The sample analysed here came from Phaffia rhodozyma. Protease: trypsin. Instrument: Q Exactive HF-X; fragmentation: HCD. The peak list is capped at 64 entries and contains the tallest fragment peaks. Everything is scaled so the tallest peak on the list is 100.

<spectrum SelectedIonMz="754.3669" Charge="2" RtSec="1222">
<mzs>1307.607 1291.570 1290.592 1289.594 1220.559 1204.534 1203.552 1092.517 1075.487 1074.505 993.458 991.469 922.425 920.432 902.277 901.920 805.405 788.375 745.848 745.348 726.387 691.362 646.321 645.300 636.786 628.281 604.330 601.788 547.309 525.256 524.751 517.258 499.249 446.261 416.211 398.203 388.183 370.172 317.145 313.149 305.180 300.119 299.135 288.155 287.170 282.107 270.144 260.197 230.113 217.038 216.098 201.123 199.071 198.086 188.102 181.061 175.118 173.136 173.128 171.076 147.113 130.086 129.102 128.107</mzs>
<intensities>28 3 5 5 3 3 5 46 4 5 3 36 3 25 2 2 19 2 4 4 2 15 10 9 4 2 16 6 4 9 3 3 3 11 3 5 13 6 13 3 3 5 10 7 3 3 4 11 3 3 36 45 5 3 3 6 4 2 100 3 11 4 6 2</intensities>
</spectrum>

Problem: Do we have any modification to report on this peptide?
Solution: Modifications to report: none.

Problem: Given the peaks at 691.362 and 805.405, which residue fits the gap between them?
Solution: Gap: 114.043 | Match: asparagine (N) | Residue mass: 114.043

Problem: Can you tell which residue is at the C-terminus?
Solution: K, lysine.

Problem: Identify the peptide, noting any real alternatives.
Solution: TVSQTADNSGTGEIK [0.99]

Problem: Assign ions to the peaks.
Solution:
129.102,y1-H2O
130.086,y1-NH3
147.113,y1
173.128,a2
188.102,internal-SQ-CO
198.086,internal-SQ-H2O
201.123,b2
216.098,internal-SQ
230.113,internal-QT
260.197,y2
270.144,b3-H2O
288.155,b3
299.135,internal-SQT-H2O
317.145,internal-SQT
388.183,internal-SQTA
398.203,b4-H2O
416.211,b4
446.261,y4
499.249,b5-H2O
517.258,b5
547.309,y5
601.788,y12-H2O^2
604.330,y6
645.300,y13-H2O^2
691.362,y7
745.848,precursor-NH3^2
788.375,y8-NH3
805.405,y8
920.432,y9
991.469,y10
1074.505,y11-H2O
1075.487,y11-NH3
1092.517,y11
1203.552,y12-NH3
1289.594,y13-H2O
1290.592,y13-NH3
1307.607,y13